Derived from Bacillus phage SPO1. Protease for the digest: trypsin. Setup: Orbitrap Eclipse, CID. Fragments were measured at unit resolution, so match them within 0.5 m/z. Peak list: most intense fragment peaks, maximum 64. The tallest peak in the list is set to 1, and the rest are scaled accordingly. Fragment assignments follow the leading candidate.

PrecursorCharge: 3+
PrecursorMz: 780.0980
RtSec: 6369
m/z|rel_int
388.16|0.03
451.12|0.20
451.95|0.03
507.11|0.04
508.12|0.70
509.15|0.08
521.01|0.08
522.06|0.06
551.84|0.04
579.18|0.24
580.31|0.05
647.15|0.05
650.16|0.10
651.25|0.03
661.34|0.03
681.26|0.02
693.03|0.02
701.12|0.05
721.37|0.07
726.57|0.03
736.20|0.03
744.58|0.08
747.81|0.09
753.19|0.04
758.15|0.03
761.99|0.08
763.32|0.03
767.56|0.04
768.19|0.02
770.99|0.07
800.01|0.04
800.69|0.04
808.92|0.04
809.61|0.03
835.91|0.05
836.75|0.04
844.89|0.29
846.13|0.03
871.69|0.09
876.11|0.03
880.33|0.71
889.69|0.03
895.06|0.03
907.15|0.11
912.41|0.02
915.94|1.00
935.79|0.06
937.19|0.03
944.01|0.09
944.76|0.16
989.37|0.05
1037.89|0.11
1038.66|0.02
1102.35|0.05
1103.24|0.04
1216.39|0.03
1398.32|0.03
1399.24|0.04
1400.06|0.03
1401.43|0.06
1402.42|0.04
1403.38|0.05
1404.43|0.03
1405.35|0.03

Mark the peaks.
451.12 -> y1 | 451.95 -> y1 isotope | 508.12 -> y2 | 509.15 -> y2 isotope | 579.18 -> y3 | 580.31 -> y3 isotope | 650.16 -> y4 | 651.25 -> y4 isotope | 661.34 -> b3 | 721.37 -> y5 | 744.58 -> b11++ | 844.89 -> b13++ | 871.69 -> b14-H2O++ or b14-NH3++ | 880.33 -> b14++ | 915.94 -> b15++ | 937.19 -> y7 | 944.76 -> b16++ | 989.37 -> b6 | 1102.35 -> b7 | 1103.24 -> b7 isotope | 1216.39 -> b8 | 1401.43 -> b10 | 1402.42 -> b10 isotope

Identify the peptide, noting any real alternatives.
(+304.21)-EINSQLLNGQSEAAAGK(+304.21), probability 0.99

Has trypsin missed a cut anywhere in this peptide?
No, none.